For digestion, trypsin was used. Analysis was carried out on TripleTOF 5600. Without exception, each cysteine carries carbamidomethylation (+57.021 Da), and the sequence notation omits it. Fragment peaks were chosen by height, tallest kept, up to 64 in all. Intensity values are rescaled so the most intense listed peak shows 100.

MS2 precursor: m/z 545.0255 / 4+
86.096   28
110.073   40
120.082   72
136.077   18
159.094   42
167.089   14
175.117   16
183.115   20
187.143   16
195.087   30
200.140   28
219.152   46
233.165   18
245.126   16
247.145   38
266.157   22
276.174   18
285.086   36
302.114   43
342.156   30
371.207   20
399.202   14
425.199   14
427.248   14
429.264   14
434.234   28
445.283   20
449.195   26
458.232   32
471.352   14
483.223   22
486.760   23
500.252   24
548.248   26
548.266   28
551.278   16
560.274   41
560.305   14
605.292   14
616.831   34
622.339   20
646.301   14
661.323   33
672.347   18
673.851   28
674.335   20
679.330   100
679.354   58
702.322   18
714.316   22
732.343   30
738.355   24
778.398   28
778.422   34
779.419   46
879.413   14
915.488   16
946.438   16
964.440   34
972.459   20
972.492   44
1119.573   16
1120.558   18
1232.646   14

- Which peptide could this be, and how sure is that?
  VFWDPSVNLFGHVGSTTASR
Confidence: secure

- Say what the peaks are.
  86.10: imm(L/I); 110.07: imm(H); 120.08: imm(F); 159.09: imm(W); 175.12: y1; 195.09: int GH; 219.15: a2; 245.13: y2-NH3; 247.15: b2; 302.11: int WD; 342.16: int FGH; 434.23: y4; 458.23: y9^2; 548.25: b4; 551.28: y11-H2O^2; 560.27: y11^2; 605.29: y6-NH3; 616.83: y12^2; 661.32: y7-H2O; 673.85: y13^2; 679.33: y7; 714.32: b6-H2O; 732.34: b6; 778.40: y8; 972.49: y10; 1119.57: y11; 1232.65: y12

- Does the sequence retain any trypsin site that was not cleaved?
  Zero.

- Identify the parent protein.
  Lysine-specific histone demethylase 1A (KDM1A, O60341), residues 669 to 688.